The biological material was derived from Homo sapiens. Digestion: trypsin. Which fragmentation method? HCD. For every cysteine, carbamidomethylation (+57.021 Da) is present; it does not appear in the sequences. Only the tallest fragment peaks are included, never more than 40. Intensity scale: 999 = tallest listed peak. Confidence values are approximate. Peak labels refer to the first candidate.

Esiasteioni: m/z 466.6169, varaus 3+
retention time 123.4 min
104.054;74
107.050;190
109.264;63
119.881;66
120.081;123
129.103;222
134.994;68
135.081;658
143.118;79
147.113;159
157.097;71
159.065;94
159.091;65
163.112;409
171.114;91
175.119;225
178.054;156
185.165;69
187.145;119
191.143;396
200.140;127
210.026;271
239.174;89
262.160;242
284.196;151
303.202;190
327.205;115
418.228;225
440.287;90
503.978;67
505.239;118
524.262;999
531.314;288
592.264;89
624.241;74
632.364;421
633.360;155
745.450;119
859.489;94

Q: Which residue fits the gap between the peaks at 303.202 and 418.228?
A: A difference of 115.026 is observed; it matches aspartate (D), residue mass 115.027.

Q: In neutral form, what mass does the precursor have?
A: 1396.829 Da; that is (m/z − 1.00728) times 3.

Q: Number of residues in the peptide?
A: Its length is 14 residues.

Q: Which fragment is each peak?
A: y1 147.113, y3 303.202, y4 418.228, y5 531.314, y6 632.364, y7 745.450, y8 859.489, b2 171.114, b3 284.196, b5 440.287, y1-H2O 129.103, a2 143.118, internal-VNL 327.205

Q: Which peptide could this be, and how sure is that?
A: LGLVGVNLTLDGVK [firm, 99%]

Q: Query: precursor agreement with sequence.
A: From the calculated m/z, 466.6169, an error of -0.1 ppm follows.

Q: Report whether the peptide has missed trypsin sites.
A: Count: 0.

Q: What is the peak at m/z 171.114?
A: Ion: b2. m/z: 171.114. Corresponds to the first 2 residues (LG), charge 1+.